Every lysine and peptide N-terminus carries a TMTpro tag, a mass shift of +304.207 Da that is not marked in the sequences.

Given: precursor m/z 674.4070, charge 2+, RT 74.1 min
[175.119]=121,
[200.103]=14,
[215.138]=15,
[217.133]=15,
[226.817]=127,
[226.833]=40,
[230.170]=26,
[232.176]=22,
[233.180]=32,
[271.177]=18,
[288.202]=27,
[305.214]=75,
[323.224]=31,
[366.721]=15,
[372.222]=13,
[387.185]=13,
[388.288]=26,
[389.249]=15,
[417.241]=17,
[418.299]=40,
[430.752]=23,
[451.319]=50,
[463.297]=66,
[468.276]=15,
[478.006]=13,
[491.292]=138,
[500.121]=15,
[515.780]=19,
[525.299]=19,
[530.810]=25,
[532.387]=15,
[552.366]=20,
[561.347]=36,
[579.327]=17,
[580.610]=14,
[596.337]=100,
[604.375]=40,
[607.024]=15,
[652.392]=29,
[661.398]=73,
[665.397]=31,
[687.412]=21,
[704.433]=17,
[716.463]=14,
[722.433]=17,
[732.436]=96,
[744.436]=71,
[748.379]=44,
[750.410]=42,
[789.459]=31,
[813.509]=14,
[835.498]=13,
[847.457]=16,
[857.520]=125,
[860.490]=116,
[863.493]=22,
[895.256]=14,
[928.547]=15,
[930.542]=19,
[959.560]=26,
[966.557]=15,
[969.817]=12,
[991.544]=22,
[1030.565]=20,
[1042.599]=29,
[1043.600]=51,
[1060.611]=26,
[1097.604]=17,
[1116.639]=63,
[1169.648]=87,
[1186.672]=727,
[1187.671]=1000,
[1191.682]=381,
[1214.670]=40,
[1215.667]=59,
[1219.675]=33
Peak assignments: y1 = 175.119 | y2-NH3 = 271.177 | y2 = 288.202 | intact tag = 305.214 | y3-NH3 = 372.222 | y3 = 389.249 | a1 = 463.297 | b1 = 491.292 | b2 = 604.375 | b3 = 661.398 | precursor-H2O++ = 665.397 | y6 = 687.412 | b4 = 732.436 | y7 = 744.436 | y8 = 857.520 | b5 = 860.490 | b6 = 959.560 | b7-H2O = 1042.599 | b7 = 1060.611
Peptide matches: {"WLGAQVTLR": "near certain, 99%"}
Modifications: only the fixed ones; Formula: C56[13C]7H103N15[15N]2O15; Calculated monoisotopic mass: 1346.7995 Da; Precursor error: -0.0 ppm; Neutral mass: 1346.799 Da

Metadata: Protein cleavage by trypsin. The instrument in this experiment was Orbitrap Fusion Lumos.